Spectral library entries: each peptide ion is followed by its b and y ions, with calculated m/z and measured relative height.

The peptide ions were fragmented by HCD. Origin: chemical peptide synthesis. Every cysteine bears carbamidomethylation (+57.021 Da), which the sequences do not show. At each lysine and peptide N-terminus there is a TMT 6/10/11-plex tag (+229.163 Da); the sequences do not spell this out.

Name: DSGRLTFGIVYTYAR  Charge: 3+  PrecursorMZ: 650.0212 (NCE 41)
175.119 999 y1
246.156 120 y2
323.180 260 b4++
345.197 360 b1
379.722 10 b5++
409.219 120 y3
430.245 40 b6++
432.229 100 b2
489.251 160 b3
503.780 30 b7++
510.267 240 y4
532.290 330 b8++
588.832 539 b9++
638.367 529 b10++
645.352 20 b4
673.330 350 y5
719.898 220 b11++
770.422 80 b12++
772.399 260 y6
802.433 240 y14++
851.954 20 b13++
885.483 60 y7
887.472 30 b14++
942.504 240 y8
1063.573 40 b8
1089.573 120 y9
1176.657 40 b9
1190.620 80 y10
1275.726 20 b10
1303.704 50 y11

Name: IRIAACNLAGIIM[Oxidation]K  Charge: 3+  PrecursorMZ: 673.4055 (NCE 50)
250.181 220 b2++
306.723 40 b3++
342.242 90 b4++
343.254 290 b1
376.276 709 y1
377.760 110 b5++
403.754 20 y5++
439.273 10 y6++
457.776 350 b6++
499.355 150 b2
514.797 999 b7++
523.311 90 y2
571.339 200 b8++
606.858 100 b9++
612.439 40 b3
635.369 60 b10++
636.395 40 y3
683.477 90 b4
754.514 110 b5
806.501 110 y5
914.544 120 b6
1028.587 519 b7
1141.671 30 b8
1212.708 40 b9
1269.730 90 b10

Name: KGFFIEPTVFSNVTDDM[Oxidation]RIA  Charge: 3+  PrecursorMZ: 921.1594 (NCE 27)
359.240 30 y3
396.263 30 b3++
469.797 110 b4++
506.276 180 y4
526.339 190 b5++
590.860 999 b6++
621.302 90 y5
639.387 90 b7++
689.910 250 b8++
736.329 40 y6
739.445 440 b9++
791.383 140 y14++
812.979 230 b10++
837.377 190 y7
856.495 130 b11++
913.516 140 b12++
936.445 60 y8
938.586 30 b4
963.050 160 b13++
1013.574 40 b14++
1050.488 60 y9
1071.088 50 b15++
1128.601 100 b16++
1137.521 140 y10
1180.713 190 b6
1284.589 140 y11
1383.657 20 y12
1484.705 20 y13
1581.758 60 y14

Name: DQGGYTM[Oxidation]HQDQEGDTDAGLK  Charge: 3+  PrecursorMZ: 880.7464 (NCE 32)
345.197 220 b1
376.276 749 y1
473.256 110 b2
489.360 60 y2
546.381 539 y3
568.256 200 b8++
587.299 100 b4
617.418 859 y4
632.285 609 b9++
689.798 749 b10++
732.445 430 y5
750.362 300 b5
753.828 430 b11++
818.349 519 b12++
821.897 320 y13++
833.493 669 y6
851.410 440 b6
904.373 240 b14++
948.520 200 y7
998.445 370 b7
1005.541 999 y8
1012.410 220 b16++
1076.440 90 b18++
1134.584 380 y9
1262.643 260 y10
1377.670 549 y11
1505.728 110 y12

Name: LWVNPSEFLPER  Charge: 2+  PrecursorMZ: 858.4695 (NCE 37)
175.119 450 y1
304.162 10 y2
343.254 999 b1
401.214 310 y3
514.298 80 y4
529.334 669 b2
628.402 380 b3
661.367 240 y5
742.445 490 b4
790.409 30 y6
839.498 20 b5
877.441 40 y7
926.530 40 b6
974.494 380 y8
1055.572 180 b7
1088.537 290 y9
1187.605 240 y10
1202.641 120 b8
1315.725 70 b9
1373.685 360 y11
1541.820 40 b11

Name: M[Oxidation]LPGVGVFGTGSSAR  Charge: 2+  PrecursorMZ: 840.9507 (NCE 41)
175.119 899 y1
246.156 120 y2
333.188 110 y3
377.206 689 b1
420.220 40 y4
477.242 220 y5
490.290 150 b2
578.289 90 y6
635.311 190 y7
644.364 50 b4
743.432 70 b5
782.379 210 y8
800.454 120 b6
881.448 90 y9
899.522 50 b7
938.469 330 y10
1037.537 90 y11
1094.559 230 y12
1191.612 999 y13
1304.696 210 y14
1506.782 70 b14

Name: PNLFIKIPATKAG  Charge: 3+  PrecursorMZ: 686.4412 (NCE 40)
387.240 40 y6++
441.266 180 b2
504.334 90 y3
554.350 240 b3
586.384 749 b6++
605.382 180 y4
622.411 70 y8++
642.926 270 b7++
676.419 70 y5
678.953 50 y9++
701.418 290 b4
726.971 40 b9++
752.487 80 y10++
773.472 999 y6
809.029 30 y11++
814.502 200 b5
886.556 170 y7
1171.760 70 b6
1243.814 50 y8

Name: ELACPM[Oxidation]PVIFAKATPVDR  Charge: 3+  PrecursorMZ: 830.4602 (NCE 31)
175.119 874 y1
359.213 375 b1
472.297 250 b2
486.267 250 y4
543.334 375 b3
617.361 250 y9++
658.352 125 y6
703.365 999 b4
771.964 500 y12++
894.008 250 y14++
947.453 375 b6
1002.557 125 b14++
1015.610 125 y7
1086.647 250 y8
1158.131 375 b17++
1233.715 250 y9
1346.799 250 y10
1542.921 125 y12

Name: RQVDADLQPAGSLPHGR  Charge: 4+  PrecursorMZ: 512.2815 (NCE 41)
175.119 60 y1
185.103 20 y3++
232.140 50 y2
233.630 50 y4++
364.716 160 b4++
369.199 50 y3
386.271 10 b1
400.235 30 b5++
457.748 999 b6++
466.252 300 y4
514.290 220 b7++
578.320 320 b8++
579.336 70 y5
626.846 20 b9++
666.368 40 y6
723.390 170 y7
728.425 30 b4
794.427 80 y8
891.480 70 y9
914.489 100 b6
1027.573 30 b7
1155.632 20 b8

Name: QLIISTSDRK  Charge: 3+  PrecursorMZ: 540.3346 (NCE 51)
266.692 50 y2++
358.229 999 b1
376.276 250 y1
471.313 659 b2
532.377 70 y2
584.397 250 b3
631.388 20 y9++
697.481 30 b4
922.516 30 y6
1035.600 30 y7
1087.620 20 b8
1261.768 10 y9

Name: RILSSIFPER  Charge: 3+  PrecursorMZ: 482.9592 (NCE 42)
175.119 999 y1
193.639 250 b1++
201.111 80 y3++
250.181 40 b2++
274.645 20 y4++
304.162 70 y2
306.723 30 b3++
350.239 70 b4++
386.271 80 b1
393.755 470 b5++
401.214 659 y3
450.297 350 b6++
499.355 20 b2
523.832 200 b7++
548.283 410 y4
612.439 20 b3
636.879 40 b9++
661.367 100 y5
699.471 20 b4
748.399 80 y6
786.503 130 b5
835.431 100 y7
899.588 80 b6
948.515 30 y8
1046.656 20 b7
1061.599 20 y9

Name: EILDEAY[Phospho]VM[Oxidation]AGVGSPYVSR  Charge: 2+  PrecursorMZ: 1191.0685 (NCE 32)
175.119 240 y1
262.151 230 y2
359.213 819 b1
361.219 100 y3
472.297 509 b2
585.381 450 b3
621.336 430 y5
700.408 999 b4
708.367 150 y6
765.389 370 y7
829.450 400 b5
864.457 60 y8
900.488 260 b6
921.479 210 y9
992.516 170 y10
1139.551 70 y11
1143.517 260 b7
1242.586 180 b8
1481.649 70 y13
1517.680 50 b11
1681.729 60 y15
1796.756 70 y16

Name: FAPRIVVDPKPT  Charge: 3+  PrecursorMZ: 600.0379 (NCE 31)
217.118 30 y2
351.218 40 b4++
448.276 10 b2
506.829 20 b7++
564.342 999 b8++
671.429 410 y4
786.456 10 y5
791.498 20 b10++
1127.677 20 b8